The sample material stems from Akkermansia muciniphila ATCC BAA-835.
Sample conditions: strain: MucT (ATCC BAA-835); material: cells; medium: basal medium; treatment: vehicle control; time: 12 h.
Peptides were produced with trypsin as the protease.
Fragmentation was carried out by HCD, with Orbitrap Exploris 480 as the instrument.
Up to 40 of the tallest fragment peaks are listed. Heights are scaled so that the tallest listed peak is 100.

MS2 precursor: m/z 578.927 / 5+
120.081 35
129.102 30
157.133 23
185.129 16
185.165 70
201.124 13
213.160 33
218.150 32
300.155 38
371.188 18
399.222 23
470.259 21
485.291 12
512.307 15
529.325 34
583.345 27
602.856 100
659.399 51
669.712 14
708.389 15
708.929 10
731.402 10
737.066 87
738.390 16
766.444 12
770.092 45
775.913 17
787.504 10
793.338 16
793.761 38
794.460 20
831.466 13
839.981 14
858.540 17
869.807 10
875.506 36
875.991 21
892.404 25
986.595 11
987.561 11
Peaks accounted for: 218.150 is y2; 659.399 is y6; 787.504 is y7; 858.540 is y8; 986.595 is y9; 529.325 is y10++; 602.856 is y11++; 708.929 is y13++; 766.444 is y14++; 839.981 is y15++; 875.506 is y16++; 669.712 is y18+++; 737.066 is y20+++; 770.092 is y21+++; 793.761 is y22+++; 831.466 is y23+++; 869.807 is y24+++; 213.160 is b2; 399.222 is b4; 512.307 is b5; 583.345 is b6; 129.102 is y1-H2O; 201.124 is y2-NH3; 485.291 is y9-NH3++; 185.165 is a2; 157.133 is int(LA-CO); 185.129 is int(LA); 300.155 is int(LAD); 120.081 is imm(F)
Match: VLADLAVSDEKAFDVIFAQAKKAIEAK (99%)
Elemental formula: C132H216N32O40
Intensity explained: 82%
Backbone bonds with an ion: 18 of 26
From protein: Large ribosomal subunit protein bL20 (rplT, B2ULJ1)
Taxon: Akkermansia muciniphila
Measured neutral mass: 2889.599 Da